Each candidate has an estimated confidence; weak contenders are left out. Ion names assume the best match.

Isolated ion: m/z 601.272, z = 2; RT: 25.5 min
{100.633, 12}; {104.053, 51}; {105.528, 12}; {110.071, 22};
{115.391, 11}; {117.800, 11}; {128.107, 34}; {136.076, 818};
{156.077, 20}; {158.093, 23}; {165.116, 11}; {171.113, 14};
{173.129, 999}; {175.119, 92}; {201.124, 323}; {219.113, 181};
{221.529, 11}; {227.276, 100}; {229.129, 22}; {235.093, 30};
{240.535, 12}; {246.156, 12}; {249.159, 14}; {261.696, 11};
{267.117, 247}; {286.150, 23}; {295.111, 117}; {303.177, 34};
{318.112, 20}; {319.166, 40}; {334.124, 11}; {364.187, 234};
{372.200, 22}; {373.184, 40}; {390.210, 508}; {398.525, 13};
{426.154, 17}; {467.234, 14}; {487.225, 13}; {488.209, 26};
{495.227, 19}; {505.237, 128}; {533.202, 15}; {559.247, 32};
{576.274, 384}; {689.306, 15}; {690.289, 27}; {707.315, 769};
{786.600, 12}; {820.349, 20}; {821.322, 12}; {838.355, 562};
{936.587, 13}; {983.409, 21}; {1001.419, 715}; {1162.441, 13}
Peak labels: 104.053 immonium M, 136.076 immonium Y, 158.093 y1-NH3, 173.129 a2, 175.119 y1, 201.124 b2, 229.129 y2-NH3, 246.156 y2, 267.117 YM-CO internal, 286.150 y3-NH3, 295.111 YM internal, 303.177 y3, 318.112 MAD internal, 334.124 MMA internal, 364.187 b3, 372.200 y4-H2O, 373.184 y4-NH3, 390.210 y4, 426.154 YMM internal, 467.234 a4, 487.225 y5-H2O, 488.209 y5-NH3, 495.227 b4, 505.237 y5, 559.247 y6-NH3, 576.274 y6, 689.306 y7-H2O, 690.289 y7-NH3, 707.315 y7, 820.349 y8-H2O, 821.322 y8-NH3, 838.355 y8, 983.409 y9-H2O, 1001.419 y9
Ranked matches:
1) SIYMMADSGAR	99%
Elemental formula: C49H80N14O17S2
Bond coverage: 9 of 10
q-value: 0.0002
Order not fixed by the main ion series: S1-I2

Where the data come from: Protease used: trypsin. Precursor fragmentation: HCD.